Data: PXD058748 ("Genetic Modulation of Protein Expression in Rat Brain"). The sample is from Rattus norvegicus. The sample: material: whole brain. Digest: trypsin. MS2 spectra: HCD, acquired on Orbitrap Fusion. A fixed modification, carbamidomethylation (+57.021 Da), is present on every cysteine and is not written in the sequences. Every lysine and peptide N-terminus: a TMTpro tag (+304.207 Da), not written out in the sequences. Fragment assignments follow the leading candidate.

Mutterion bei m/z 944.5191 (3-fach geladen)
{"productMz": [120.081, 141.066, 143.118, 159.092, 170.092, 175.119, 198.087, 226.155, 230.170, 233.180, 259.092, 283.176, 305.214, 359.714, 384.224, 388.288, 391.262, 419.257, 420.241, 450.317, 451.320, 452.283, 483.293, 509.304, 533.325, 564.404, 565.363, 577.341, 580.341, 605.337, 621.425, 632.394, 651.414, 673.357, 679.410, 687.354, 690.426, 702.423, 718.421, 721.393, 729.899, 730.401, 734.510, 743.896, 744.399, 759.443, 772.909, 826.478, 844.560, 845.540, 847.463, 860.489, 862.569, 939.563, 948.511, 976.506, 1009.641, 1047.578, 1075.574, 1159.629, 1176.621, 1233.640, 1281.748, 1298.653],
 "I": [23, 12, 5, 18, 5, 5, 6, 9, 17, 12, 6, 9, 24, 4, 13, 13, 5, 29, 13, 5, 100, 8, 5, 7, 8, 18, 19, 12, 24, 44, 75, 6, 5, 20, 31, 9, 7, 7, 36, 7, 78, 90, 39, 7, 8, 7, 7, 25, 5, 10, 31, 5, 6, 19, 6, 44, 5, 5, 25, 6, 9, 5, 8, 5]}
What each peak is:
  451.320 y1 +K
  564.404 y2 +L
  621.425 y3 +G
  734.510 y4 +L
  862.569 y5 +Q
  1009.641 y6 +F
  1281.748 y9 +GTN
  419.257 b1 +N
  605.337 b2 +W
  718.421 b3 +I
  847.463 b4 +E
  976.506 b5 +E
  1075.574 b6 +V
  1176.621 b7 +T
  1233.640 b8 +G
  845.540 y5-NH3
  391.262 a1
  577.341 a2
  690.426 a3
  948.511 a5
  1047.578 a6
  259.092 internal EE
  120.081 immonium F
  159.092 immonium W
  305.214 cleaved tag
ID: NWIEEVTGM(ox)GIGTNFQLGLK - good, 90%
Theoretical neutral mass: 2830.5184 Da
Mass error: +6.0 ppm
Intensity explained: 52%
Bond coverage: 15 of 19
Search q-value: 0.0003
Observed mass: 2830.535 Da
Order taken from the database: M9-I11, G12-N14